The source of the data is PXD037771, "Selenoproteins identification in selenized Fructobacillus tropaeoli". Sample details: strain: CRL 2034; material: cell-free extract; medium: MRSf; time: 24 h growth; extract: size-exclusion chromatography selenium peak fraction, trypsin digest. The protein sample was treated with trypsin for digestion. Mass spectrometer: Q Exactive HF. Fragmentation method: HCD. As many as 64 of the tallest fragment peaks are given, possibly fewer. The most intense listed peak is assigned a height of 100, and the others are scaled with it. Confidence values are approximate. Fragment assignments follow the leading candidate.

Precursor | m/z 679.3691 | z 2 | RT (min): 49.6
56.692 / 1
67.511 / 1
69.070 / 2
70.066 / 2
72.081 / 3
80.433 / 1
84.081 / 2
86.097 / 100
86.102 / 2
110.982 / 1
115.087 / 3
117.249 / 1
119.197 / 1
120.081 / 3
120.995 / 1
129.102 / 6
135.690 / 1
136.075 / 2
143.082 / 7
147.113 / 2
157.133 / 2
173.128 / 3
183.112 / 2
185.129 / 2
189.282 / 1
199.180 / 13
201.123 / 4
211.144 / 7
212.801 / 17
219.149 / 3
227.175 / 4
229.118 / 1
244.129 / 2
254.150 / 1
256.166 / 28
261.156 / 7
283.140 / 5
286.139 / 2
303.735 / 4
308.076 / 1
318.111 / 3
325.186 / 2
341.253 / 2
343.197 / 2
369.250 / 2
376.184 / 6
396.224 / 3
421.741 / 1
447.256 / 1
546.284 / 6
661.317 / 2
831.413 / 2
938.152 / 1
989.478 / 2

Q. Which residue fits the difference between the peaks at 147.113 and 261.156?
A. Measured gap 114.043 versus residue mass 114.043: a match to asparagine (N).

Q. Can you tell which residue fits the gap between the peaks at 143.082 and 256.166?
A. The difference is 113.084, which corresponds to leucine or isoleucine (L/I), residue mass 113.084.

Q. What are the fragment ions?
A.
mz,ion
147.113,y1 +K
261.156,y2 +N
376.184,y3 +D
546.284,y5 +GI
661.317,y6 +D
143.082,b2 +AA
256.166,b3 +I
369.250,b4 +L
129.102,y1-H2O
244.129,y2-NH3
115.087,a2
341.253,a4
157.133,int. AI-CO
173.128,int. LS-CO
183.112,int. LS-H2O
185.129,int. AI
199.180,int. IL-CO
201.123,int. LS
227.175,int. IL
229.118,int. LD
286.139,int. GLD
84.081,immonium K-NH3
86.097,immonium L/I

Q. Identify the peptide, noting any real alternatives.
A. AAILSAGLDGIDNK
How sure: secure, 99%

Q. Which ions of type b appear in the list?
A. b2, b3 and b4.